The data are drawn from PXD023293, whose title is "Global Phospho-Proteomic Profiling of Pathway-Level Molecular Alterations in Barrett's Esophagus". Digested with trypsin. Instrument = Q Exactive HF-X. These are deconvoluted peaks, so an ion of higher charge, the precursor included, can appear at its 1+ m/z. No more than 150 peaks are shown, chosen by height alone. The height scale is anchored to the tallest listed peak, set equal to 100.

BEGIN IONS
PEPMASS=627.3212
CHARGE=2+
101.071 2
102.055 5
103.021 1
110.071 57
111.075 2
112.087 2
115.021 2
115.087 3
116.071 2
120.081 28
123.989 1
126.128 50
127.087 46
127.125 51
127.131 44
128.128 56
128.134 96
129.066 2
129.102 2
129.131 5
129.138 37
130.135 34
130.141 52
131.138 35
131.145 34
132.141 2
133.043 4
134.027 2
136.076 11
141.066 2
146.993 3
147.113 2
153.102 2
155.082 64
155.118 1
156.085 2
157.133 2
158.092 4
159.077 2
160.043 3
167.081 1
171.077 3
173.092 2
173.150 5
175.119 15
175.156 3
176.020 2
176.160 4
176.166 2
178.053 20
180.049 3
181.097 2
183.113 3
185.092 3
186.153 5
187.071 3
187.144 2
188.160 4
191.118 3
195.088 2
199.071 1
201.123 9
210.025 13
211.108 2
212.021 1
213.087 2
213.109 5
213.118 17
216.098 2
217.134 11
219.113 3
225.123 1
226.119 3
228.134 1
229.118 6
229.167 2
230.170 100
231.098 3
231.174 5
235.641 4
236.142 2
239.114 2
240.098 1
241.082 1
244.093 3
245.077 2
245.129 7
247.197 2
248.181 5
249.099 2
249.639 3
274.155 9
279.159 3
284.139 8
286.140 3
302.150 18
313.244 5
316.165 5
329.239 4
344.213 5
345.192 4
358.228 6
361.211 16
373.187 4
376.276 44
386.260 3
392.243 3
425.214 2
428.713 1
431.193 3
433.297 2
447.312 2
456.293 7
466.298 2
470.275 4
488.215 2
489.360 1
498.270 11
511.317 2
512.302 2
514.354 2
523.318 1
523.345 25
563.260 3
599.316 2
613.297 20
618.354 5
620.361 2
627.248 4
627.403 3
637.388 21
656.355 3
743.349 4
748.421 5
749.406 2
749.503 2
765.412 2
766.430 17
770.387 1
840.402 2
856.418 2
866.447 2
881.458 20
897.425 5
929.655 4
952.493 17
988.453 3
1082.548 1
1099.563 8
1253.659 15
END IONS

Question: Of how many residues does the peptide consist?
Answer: The peptide is 9 residues long.

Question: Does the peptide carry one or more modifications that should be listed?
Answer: The answer is yes: a TMT 6/10/11-plex tag on K9.

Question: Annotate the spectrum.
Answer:
376.28: y1
523.35: y2
637.39: y3
766.43: y4
881.46: y5
952.49: y6
1099.56: y7
155.08: b2
302.15: b3
373.19: b4
488.22: b5
620.36: y3-NH3
748.42: y4-H2O
749.41: y4-NH3
284.14: b3-H2O
274.16: a3
345.19: a4
316.17: int. PFA
431.19: int. PFAD
102.06: imm. E
120.08: imm. F
230.17: whole tag
126.13: tag reporter
127.13: tag reporter
127.13: tag reporter
128.13: tag reporter
128.13: tag reporter
129.13: tag reporter
129.14: tag reporter
130.14: tag reporter
130.14: tag reporter
131.14: tag reporter
131.15: tag reporter
132.14: tag reporter isotope
156.09: b2 isotope
231.17: whole tag isotope

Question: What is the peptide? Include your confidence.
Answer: GPFADENFK[+229.1629] (secure)

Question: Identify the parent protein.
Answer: Peptidyl-prolyl cis-trans isomerase H (PPIH, O43447), residues 93 to 101.

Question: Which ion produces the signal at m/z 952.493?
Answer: m/z 952.493 is y6: the last 6 residues (ADENFK), charge 1+.

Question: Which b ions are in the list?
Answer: b2, b3, b4 and b5.

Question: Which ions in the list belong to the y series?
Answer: y1, y2, y3, y4, y5, y6 and y7.